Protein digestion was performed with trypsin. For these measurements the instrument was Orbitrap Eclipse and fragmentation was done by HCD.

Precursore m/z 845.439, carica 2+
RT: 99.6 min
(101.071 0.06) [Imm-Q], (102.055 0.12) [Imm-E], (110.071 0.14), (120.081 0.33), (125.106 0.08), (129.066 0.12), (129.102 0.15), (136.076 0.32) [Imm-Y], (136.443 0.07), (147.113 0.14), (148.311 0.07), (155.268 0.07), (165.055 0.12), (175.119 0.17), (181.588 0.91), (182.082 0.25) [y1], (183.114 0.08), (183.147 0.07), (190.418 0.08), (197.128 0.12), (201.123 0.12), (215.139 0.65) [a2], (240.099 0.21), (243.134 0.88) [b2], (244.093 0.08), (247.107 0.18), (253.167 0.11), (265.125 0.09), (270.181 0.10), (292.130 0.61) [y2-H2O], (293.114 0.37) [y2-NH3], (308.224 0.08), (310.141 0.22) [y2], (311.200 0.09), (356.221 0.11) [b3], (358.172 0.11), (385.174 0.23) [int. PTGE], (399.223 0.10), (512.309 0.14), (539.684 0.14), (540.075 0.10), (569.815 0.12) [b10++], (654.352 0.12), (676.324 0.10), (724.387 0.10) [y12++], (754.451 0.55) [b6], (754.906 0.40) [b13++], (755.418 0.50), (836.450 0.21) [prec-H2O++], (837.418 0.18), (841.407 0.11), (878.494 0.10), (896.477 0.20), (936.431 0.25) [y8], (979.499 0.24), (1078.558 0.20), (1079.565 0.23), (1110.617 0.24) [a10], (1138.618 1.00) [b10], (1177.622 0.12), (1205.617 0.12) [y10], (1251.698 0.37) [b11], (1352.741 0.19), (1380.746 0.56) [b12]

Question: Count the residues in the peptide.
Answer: Length: 14 residues.

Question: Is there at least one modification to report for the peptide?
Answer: None to report.

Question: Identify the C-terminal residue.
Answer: Tyrosine, i.e. Y.

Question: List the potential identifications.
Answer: LELELRPTGEIEQY [very strong]

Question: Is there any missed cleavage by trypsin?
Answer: Missed sites: 0.

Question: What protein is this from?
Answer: Apolipoprotein B-100 (APOB, P04114), residues 1001 to 1014.

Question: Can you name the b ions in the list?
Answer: b2, b3, b6, b10, b11, b12 and b13.